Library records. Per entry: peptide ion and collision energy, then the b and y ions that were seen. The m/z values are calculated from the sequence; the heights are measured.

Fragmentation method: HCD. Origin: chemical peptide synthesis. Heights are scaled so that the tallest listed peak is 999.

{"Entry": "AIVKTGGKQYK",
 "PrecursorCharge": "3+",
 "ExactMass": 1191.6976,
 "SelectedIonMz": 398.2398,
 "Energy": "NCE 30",
 "ions": [[147.113, 90, "y1+"], [185.128, 230, "b2+"], [310.176, 70, "y2+"], [391.214, 110, "y7++"], [438.235, 80, "y3+"], [455.261, 709, "y8++"], [504.795, 809, "y9++"], [561.338, 130, "y10++"], [566.330, 40, "y4+"], [623.351, 40, "y5+"], [680.373, 240, "y6+"], [781.420, 999, "y7+"], [909.515, 110, "y8+"]]}

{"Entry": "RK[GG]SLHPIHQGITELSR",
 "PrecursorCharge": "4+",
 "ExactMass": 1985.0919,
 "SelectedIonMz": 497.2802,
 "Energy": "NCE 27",
 "ions": [[175.119, 40, "y1+"], [262.151, 90, "y2+"], [303.166, 100, "y5++"], [359.708, 40, "y6++"], [361.877, 30, "b8+++"], [368.714, 340, "b5++"], [375.235, 270, "y3+"], [404.563, 190, "b9+++"], [417.567, 60, "y11+++"], [423.571, 669, "b10+++"], [461.265, 130, "b11+++"], [463.253, 30, "y12+++"], [473.783, 50, "b7++"], [486.278, 40, "b3+"], [494.948, 80, "b12+++"], [504.278, 280, "y4+"], [520.778, 100, "y9++"], [537.962, 50, "b13+++"], [542.312, 410, "b8++"], [577.320, 20, "y10++"], [599.362, 70, "b4+"], [605.325, 999, "y5+"], [625.846, 390, "y11++"], [634.852, 539, "b10++"], [691.394, 170, "b11++"], [694.376, 20, "y12++"], [718.409, 110, "y6+"], [736.421, 140, "b5+"], [775.431, 230, "y7+"], [806.439, 40, "b13++"], [903.489, 40, "y8+"], [946.558, 60, "b7+"], [1040.548, 20, "y9+"]]}

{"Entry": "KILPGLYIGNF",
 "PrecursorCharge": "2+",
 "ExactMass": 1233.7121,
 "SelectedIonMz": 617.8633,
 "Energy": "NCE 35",
 "ions": [[166.086, 789, "y1+"], [242.186, 100, "b2+"], [280.129, 350, "y2+"], [311.718, 10, "b6++"], [337.151, 180, "y3+"], [355.270, 999, "b3+"], [393.250, 50, "b7++"], [450.235, 110, "y4+"], [452.323, 30, "b4+"], [478.302, 10, "b9++"], [509.345, 90, "b5+"], [613.298, 70, "y5+"], [622.429, 529, "b6+"], [785.492, 739, "b7+"], [880.456, 360, "y8+"], [898.576, 180, "b8+"], [955.598, 140, "b9+"], [993.540, 20, "y9+"], [1069.641, 110, "b10+"]]}

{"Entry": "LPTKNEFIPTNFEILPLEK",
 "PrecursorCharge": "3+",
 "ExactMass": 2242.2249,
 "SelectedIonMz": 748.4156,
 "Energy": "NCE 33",
 "ions": [[147.113, 50, "y1+"], [211.144, 110, "b2+"], [276.155, 120, "y2+"], [312.192, 30, "b3+"], [389.239, 40, "y3+"], [415.724, 80, "b7++"], [440.287, 40, "b4+"], [472.266, 20, "b8++"], [486.292, 999, "y4+"], [554.330, 30, "b5+"], [599.376, 280, "y5+"], [628.338, 10, "b11++"], [650.861, 200, "y11++"], [683.372, 90, "b6+"], [701.872, 20, "b12++"], [712.460, 230, "y6+"], [766.393, 10, "b13++"], [830.441, 420, "b7+"], [841.503, 230, "y7+"], [943.525, 450, "b8+"], [988.571, 140, "y8+"], [1102.614, 120, "y9+"], [1141.625, 20, "b10+"], [1203.662, 80, "y10+"], [1255.668, 10, "b11+"], [1300.715, 140, "y11+"]]}

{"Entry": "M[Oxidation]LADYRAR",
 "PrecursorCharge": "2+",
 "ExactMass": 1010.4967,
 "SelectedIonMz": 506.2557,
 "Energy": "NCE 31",
 "ions": [[175.119, 150, "y1+"], [246.156, 60, "y2+"], [261.127, 110, "b2+"], [283.164, 999, "y4++"], [332.164, 60, "b3+"], [340.677, 40, "y5++"], [376.196, 70, "y6++"], [402.257, 10, "y3+"], [432.738, 80, "y7++"], [447.191, 70, "b4+"], [565.320, 170, "y4+"], [680.347, 60, "y5+"], [751.385, 150, "y6+"], [766.355, 40, "b6+"], [837.392, 30, "b7+"]]}

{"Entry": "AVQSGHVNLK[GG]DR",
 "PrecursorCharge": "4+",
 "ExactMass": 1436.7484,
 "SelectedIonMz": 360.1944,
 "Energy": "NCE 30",
 "ions": [[171.113, 380, "b2+"], [175.119, 609, "y1+"], [266.646, 10, "y3++"], [290.146, 999, "y2+"], [299.171, 20, "b3+"], [323.188, 50, "y4++"], [332.518, 30, "y7+++"], [380.209, 70, "y5++"], [380.535, 10, "y9+++"], [498.273, 270, "y7++"], [526.783, 90, "y8++"], [532.284, 500, "y3+"], [570.299, 210, "y9++"], [634.329, 20, "y10++"], [645.368, 370, "y4+"], [759.411, 519, "y5+"], [858.479, 260, "y6+"], [995.538, 10, "y7+"], [1052.560, 20, "y8+"]]}

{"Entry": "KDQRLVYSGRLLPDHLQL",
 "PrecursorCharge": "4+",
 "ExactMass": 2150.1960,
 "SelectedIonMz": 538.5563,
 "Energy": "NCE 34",
 "ions": [[132.102, 190, "y1+"], [244.129, 127, "b2+"], [260.160, 254, "y2+"], [264.648, 16, "b4++"], [370.724, 63, "b6++"], [373.245, 32, "y3+"], [401.891, 32, "b10+++"], [452.256, 32, "b7++"], [477.281, 32, "b12+++"], [509.632, 16, "b13+++"], [547.974, 650, "b14+++"], [593.660, 666, "b15+++"], [602.333, 16, "b10++"], [624.857, 16, "y11++"], [631.355, 270, "b16+++"], [636.699, 127, "y16+++"], [674.041, 48, "b17+++"], [675.041, 190, "y17+++"], [706.388, 48, "y12++"], [715.417, 63, "b12++"], [722.383, 32, "y6+"], [812.464, 32, "y14++"], [821.457, 999, "b14++"], [889.987, 174, "b15++"]]}

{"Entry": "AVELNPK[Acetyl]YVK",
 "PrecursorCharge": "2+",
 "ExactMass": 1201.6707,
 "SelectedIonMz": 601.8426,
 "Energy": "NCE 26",
 "ions": [[147.113, 80, "y1+"], [171.113, 619, "b2+"], [246.181, 50, "y2+"], [300.155, 410, "b3+"], [338.705, 50, "y5++"], [395.727, 30, "y6++"], [409.245, 70, "y3+"], [413.239, 100, "b4+"], [452.269, 30, "y7++"], [516.790, 40, "y8++"], [527.282, 60, "b5+"], [566.324, 40, "y9++"], [579.350, 40, "y4+"], [624.335, 10, "b6+"], [676.403, 909, "y5+"], [790.446, 689, "y6+"], [903.530, 519, "y7+"], [957.504, 10, "b8+"], [1032.572, 999, "y8+"]]}

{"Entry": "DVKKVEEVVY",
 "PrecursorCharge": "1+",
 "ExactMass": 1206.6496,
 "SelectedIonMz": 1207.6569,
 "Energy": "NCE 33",
 "ions": [[215.103, 50, "b2+"], [281.150, 20, "y2+"], [343.198, 170, "b3+"], [471.293, 500, "b4+"], [570.361, 999, "b5+"], [699.404, 470, "b6+"], [828.446, 619, "b7+"], [865.467, 110, "y7+"], [927.515, 979, "b8+"], [993.562, 60, "y8+"], [1026.583, 569, "b9+"], [1092.630, 30, "y9+"]]}

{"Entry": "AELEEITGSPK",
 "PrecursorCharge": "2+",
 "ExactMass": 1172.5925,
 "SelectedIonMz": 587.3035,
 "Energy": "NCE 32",
 "ions": [[147.113, 30, "y1+"], [201.087, 999, "b2+"], [244.166, 410, "y2+"], [314.171, 170, "b3+"], [331.198, 120, "y3+"], [388.219, 170, "y4+"], [443.214, 60, "b4+"], [487.264, 40, "y9++"], [489.267, 400, "y5+"], [572.256, 40, "b5+"], [602.351, 280, "y6+"], [731.393, 509, "y7+"], [860.436, 490, "y8+"], [973.520, 420, "y9+"], [1102.563, 10, "y10+"]]}

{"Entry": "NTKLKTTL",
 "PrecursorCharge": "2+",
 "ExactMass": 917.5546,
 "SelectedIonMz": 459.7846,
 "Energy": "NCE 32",
 "ions": [[132.102, 480, "y1+"], [216.098, 420, "b2+"], [233.150, 679, "y2+"], [334.197, 140, "y3+"], [344.193, 100, "b3+"], [352.239, 270, "y6++"], [394.237, 190, "b7++"], [402.763, 589, "y7++"], [457.277, 350, "b4+"], [462.292, 609, "y4+"], [575.376, 919, "y5+"], [585.372, 170, "b5+"], [686.420, 160, "b6+"], [703.471, 999, "y6+"], [787.467, 80, "b7+"], [804.519, 280, "y7+"]]}